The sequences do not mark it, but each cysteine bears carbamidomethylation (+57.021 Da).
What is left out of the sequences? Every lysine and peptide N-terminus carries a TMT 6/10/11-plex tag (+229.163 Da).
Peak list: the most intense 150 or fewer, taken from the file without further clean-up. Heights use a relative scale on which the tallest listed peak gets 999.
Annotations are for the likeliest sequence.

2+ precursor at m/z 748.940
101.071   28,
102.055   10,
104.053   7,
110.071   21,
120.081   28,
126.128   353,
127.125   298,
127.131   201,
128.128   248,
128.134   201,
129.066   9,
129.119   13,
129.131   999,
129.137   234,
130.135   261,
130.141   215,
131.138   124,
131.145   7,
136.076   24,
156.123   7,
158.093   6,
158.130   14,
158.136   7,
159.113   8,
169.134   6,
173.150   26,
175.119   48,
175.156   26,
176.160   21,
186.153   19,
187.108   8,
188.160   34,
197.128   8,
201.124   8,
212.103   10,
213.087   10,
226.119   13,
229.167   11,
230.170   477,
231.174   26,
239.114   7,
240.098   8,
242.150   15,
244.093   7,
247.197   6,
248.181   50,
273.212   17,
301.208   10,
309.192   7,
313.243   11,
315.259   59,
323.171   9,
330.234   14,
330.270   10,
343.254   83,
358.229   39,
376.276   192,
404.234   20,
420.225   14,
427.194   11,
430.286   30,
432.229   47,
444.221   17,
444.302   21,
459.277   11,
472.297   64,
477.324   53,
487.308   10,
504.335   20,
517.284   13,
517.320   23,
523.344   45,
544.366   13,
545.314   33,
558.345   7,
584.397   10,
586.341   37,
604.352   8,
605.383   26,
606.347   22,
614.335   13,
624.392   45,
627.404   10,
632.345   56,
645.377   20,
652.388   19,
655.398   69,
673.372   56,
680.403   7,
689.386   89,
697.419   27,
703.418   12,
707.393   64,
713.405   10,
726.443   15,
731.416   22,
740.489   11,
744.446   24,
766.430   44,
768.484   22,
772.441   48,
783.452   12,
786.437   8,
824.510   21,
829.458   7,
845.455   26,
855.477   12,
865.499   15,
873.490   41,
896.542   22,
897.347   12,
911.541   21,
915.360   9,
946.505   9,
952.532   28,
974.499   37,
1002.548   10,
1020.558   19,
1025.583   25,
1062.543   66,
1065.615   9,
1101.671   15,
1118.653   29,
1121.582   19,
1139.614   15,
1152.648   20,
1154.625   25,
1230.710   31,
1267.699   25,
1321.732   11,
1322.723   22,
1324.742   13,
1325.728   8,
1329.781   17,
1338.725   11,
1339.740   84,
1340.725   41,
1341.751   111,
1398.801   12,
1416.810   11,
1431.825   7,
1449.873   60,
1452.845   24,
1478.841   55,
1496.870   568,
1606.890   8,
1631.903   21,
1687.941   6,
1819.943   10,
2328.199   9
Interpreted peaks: 102.055 [immonium E] | 120.081 [immonium F] | 126.128 [reporter] | 127.125 [reporter] | 127.131 [reporter] | 128.128 [reporter] | 128.134 [reporter] | 129.131 [reporter] | 129.137 [reporter] | 130.135 [reporter] | 130.141 [reporter] | 131.138 [reporter] | 131.145 [reporter] | 230.170 [cleaved tag] | 231.174 [cleaved tag 13C] | 315.259 [a1] | 343.254 [b1] | 376.276 [y1] | 444.302 [a2] | 472.297 [b2] | 477.324 [y2] | 558.345 [a3] | 586.341 [b3] | 624.392 [y3] | 645.377 [a4] | 673.372 [b4] | 744.446 [a5] | 772.441 [b5] | 824.510 [y5] | 855.477 [b6-H2O] | 873.490 [b6] | 911.541 [y6] | 1002.548 [b7-H2O] | 1020.558 [b7] | 1025.583 [y7] | 1154.625 [y8] | 1496.870 [parent]
Ranking:
* LENSVTFTK 0.99
Molecular formula: C62[13C]8H115N13[15N]2O20 | Bond coverage: 8 of 8 | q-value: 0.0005 | Protein match: Transmembrane protease serine 11D (TMPRSS11D, O60235) | Order not shown by the fragments: none

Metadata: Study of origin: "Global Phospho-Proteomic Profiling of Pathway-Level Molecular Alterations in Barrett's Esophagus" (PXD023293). Sample species: Homo sapiens. Sample details: material: esophageal biopsy; multiplexed: Barrett's esophagus, paired adjacent normal and non-Barrett's control biopsies. The proteins underwent trypsin digestion. These spectra were measured on Q Exactive HF-X. Processing: isotope clusters collapsed and converted to charge 1; other peaks left as measured.